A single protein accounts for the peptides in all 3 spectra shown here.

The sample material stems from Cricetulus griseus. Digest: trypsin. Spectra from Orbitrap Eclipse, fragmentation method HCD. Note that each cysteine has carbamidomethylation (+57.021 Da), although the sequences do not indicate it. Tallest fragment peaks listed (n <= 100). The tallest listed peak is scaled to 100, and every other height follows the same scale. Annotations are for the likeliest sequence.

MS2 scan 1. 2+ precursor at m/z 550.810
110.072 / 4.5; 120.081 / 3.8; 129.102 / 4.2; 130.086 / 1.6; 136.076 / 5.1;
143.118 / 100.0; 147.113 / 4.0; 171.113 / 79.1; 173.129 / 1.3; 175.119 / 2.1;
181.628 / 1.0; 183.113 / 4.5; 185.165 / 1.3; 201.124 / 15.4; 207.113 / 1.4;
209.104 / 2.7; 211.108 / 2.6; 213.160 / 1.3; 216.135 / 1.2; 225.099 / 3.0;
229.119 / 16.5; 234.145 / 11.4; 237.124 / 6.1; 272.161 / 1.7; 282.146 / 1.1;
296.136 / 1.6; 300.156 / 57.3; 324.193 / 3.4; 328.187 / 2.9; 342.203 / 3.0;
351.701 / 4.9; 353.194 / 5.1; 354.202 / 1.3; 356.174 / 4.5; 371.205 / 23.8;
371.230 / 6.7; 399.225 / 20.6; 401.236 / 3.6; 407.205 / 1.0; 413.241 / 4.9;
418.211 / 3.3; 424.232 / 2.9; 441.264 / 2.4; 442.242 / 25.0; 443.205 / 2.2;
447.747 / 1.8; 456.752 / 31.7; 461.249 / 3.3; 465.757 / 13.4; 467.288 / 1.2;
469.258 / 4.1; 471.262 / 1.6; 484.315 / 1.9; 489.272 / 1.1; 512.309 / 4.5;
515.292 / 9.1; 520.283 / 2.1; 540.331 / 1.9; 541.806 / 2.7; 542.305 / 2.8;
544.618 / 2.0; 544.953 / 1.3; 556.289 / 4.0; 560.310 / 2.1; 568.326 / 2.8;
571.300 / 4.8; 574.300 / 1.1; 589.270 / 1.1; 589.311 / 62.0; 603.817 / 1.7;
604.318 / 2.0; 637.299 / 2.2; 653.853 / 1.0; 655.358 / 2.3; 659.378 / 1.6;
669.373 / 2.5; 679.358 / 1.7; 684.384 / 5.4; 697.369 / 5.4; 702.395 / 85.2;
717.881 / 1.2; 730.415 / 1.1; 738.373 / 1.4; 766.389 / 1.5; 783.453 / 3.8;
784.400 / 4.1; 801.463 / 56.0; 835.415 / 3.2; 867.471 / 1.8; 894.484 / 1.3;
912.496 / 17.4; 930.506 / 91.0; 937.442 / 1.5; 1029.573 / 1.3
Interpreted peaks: y1 (147.11), y2 (234.15), y3 (371.21), y4 (442.24), y5 (589.31), y6 (702.40), y6++ (351.70), y7 (801.46), y7++ (401.24), y8 (930.51), y8++ (465.76), y9 (1029.57), y9++ (515.29), b2 (171.11), b3 (300.16), b4 (399.23), b5 (512.31), b6 (659.38), b7 (730.42), b8 (867.47), y1-H2O (129.10), y1-NH3 (130.09), y2-H2O (216.14), y3-H2O (353.19), y4-H2O (424.23), y5-H2O (571.30), y6-H2O (684.38), y7-H2O (783.45), y8-H2O (912.50), y8-H2O++ (456.75), b3-H2O (282.15), a2 (143.12), a3 (272.16), a4 (371.23), a5 (484.32), p-H2O++ (541.81), internal VL-CO (185.17), internal VE-CO (201.12), internal AH (209.10), internal VE-H2O (211.11), internal VL (213.16), internal HS (225.10), internal VE (229.12), internal AHS (296.14), internal EVL-H2O (324.19), internal VEV (328.19), internal EVL (342.20), internal FAH (356.17), internal FAHS (443.21), internal LFAH (469.26), internal EVLF (489.27), H immonium (110.07), F immonium (120.08), p-H2O++ isotope (542.31)
Peptide candidates:
1. AVEVLFAHSK, probability 99%

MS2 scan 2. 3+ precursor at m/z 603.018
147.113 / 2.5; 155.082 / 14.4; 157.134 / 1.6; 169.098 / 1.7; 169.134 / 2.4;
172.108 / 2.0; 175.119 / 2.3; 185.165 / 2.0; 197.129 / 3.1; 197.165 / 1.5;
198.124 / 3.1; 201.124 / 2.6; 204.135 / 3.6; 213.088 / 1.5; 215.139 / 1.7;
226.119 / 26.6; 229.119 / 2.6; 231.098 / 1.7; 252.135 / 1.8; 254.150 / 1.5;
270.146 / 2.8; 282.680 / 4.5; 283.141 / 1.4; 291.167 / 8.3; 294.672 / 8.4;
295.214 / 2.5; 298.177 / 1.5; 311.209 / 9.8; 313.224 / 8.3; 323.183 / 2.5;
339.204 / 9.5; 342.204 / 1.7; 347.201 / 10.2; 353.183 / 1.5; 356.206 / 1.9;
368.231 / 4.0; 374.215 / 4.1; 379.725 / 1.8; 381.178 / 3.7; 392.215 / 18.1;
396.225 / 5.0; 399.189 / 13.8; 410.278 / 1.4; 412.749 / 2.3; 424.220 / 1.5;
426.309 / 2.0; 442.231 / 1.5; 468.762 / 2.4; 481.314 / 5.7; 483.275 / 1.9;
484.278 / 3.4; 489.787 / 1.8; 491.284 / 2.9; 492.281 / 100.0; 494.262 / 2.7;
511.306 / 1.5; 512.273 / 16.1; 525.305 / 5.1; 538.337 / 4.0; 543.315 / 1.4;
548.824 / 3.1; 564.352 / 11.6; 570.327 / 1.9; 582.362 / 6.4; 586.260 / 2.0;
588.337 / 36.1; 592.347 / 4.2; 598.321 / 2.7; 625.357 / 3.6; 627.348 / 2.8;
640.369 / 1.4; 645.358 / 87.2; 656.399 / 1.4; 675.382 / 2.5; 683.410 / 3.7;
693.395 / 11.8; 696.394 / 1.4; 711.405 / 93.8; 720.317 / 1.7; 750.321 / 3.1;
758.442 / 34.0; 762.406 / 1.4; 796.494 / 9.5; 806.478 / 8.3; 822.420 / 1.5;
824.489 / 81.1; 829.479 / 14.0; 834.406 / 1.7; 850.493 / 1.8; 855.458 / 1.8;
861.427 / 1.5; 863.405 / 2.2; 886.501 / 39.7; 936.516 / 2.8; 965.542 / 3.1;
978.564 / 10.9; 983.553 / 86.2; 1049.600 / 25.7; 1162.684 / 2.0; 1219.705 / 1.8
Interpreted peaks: y1 (147.11), y2 (204.14), y3 (291.17), y4 (392.22), y5 (491.28), y6 (588.34), y6++ (294.67), y7 (645.36), y7++ (323.18), y8 (758.44), y8++ (379.73), y9 (829.48), y10 (886.50), y11 (983.55), y11++ (492.28), y12++ (548.82), b3 (313.22), b4 (410.28), b5 (481.31), b6 (582.36), b7 (711.41), b7++ (356.21), b8 (824.49), b8++ (412.75), b10 (978.56), b10++ (489.79), b11 (1049.60), b11++ (525.31), b12 (1162.68), b13 (1219.71), y6-H2O (570.33), y7-H2O (627.35), y11-H2O (965.54), y11-H2O++ (483.28), b3-H2O (295.21), b4-NH3++ (197.13), b6-H2O (564.35), b6-H2O++ (282.68), b7-H2O (693.40), b7-H2O++ (347.20), b8-H2O (806.48), a7 (683.41), a8 (796.49), internal PG (155.08), internal PA (169.10), internal VT (201.12), internal TE-H2O (213.09), internal PGA (226.12), internal TE (231.10), internal PAT-H2O (252.14), internal GPV (254.15), internal PAT (270.15), internal PVT (298.18), internal IPGA (339.20), internal PGALG (396.23), internal PATE (399.19), internal PVTSG (442.23), internal PATEI (512.27)
Peptide candidates:
1. KALPATEIPGALGPVTSGK, probability 99%

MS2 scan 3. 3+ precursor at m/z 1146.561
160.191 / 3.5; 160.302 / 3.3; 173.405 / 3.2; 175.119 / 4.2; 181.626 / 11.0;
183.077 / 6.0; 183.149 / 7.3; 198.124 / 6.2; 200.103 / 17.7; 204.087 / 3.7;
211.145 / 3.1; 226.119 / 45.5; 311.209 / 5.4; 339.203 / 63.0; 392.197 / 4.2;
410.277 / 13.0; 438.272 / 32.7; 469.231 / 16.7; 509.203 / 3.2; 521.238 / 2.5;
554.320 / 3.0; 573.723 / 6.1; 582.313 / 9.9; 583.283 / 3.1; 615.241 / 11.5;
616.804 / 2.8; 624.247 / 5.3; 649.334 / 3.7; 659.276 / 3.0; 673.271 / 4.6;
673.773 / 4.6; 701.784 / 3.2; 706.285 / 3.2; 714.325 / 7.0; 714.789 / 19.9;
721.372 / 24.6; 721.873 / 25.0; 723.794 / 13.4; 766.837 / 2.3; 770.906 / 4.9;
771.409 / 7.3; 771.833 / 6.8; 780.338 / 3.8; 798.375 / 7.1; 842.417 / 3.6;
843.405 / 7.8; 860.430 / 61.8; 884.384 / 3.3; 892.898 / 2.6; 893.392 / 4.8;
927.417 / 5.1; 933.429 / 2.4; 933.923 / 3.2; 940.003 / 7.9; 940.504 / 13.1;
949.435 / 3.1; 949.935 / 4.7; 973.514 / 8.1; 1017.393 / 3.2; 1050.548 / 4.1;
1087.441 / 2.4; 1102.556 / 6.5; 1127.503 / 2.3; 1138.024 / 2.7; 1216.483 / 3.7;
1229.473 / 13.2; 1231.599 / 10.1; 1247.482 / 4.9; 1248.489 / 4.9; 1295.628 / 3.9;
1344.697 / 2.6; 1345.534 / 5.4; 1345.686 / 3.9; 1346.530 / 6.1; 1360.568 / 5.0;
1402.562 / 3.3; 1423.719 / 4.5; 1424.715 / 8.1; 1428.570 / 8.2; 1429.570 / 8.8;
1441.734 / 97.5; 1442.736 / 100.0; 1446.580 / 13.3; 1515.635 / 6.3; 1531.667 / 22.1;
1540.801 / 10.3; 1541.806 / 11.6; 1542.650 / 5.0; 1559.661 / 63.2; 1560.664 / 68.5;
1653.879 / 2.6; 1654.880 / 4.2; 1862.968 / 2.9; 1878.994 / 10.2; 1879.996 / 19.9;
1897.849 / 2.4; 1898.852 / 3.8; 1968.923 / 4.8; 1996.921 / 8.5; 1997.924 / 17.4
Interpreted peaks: y3 (392.20), y4 (521.24), y5 (649.33), y7 (860.43), y8 (973.51), y9 (1102.56), y10 (1231.60), y12 (1441.73), y12++ (721.37), y13 (1540.80), y13++ (770.91), y14 (1653.88), y16 (1878.99), y16++ (940.00), b2 (200.10), b7 (798.38), b8 (927.42), b9 (1087.44), b10 (1216.48), b11 (1345.53), b11++ (673.27), b12 (1446.58), b12++ (723.79), b13 (1559.66), b13++ (780.34), b15++ (892.90), b16 (1897.85), b16++ (949.44), b17 (1996.92), y7-H2O (842.42), y7-NH3 (843.41), y12-H2O (1423.72), y12-NH3 (1424.72), b2-NH3 (183.08), b12-H2O (1428.57), b12-H2O++ (714.79), b13-NH3 (1542.65), b15-NH3++ (884.38), a13 (1531.67), a17 (1968.92), internal IP-CO (183.15), internal QP-CO (198.12), internal IP (211.15), internal QP (226.12), internal IPQ (339.20), internal PQLV (438.27), internal PIEE (469.23), internal PIEEI (582.31), internal PNKEN (583.28), internal PNKENM (714.33), b11++ isotope (673.77), y12++ isotope (721.87), y13++ isotope (771.41), b15++ isotope (893.39), y16++ isotope (940.50), b16++ isotope (949.94), b11 isotope (1346.53), b12-H2O isotope (1429.57), y12 isotope (1442.74), y13 isotope (1541.81), b13 isotope (1560.66), y14 isotope (1654.88), y16 isotope (1880.00), b16 isotope (1898.85), b17 isotope (1997.92)
Peptide candidates:
1. AQPERTDECEETIPQLVPIEEIPNKENMK, probability 99%

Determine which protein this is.
Ribosomal L1 domain-containing protein 1 (Rsl1d1, G3GWL7).

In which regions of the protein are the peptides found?
AVEVLFAHSK (37-46), AQPERTDECEETIPQLVPIEEIPNKENMK (333-361), KALPATEIPGALGPVTSGK (387-405).

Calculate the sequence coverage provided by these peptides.
The protein has 442 residues and they cover 58 of them (13%).